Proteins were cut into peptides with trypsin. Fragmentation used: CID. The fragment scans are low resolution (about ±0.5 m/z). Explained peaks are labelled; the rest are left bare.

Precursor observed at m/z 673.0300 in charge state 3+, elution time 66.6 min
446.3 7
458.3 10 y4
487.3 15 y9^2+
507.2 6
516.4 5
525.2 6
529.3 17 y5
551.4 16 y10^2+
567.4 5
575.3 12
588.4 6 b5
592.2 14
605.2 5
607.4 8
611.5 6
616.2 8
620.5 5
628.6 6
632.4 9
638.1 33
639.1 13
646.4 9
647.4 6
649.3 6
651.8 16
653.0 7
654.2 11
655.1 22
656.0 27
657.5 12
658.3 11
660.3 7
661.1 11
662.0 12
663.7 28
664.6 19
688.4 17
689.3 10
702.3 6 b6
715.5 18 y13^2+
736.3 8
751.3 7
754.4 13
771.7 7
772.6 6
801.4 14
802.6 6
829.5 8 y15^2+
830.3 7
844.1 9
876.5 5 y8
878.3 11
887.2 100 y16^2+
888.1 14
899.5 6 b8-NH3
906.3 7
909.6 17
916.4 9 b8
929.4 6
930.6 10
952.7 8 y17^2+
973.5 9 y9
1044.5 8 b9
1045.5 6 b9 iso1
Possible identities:
1. LMDDLNTLKPTVFASVPR, confident, 99%
Mods: none
Chemical formula: C90H149N23O27S
Calculated monoisotopic mass: 2016.0714 Da
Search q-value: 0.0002
Order not fixed by the main ion series: D4-L5, T7-L8, T11-F13, S15-R18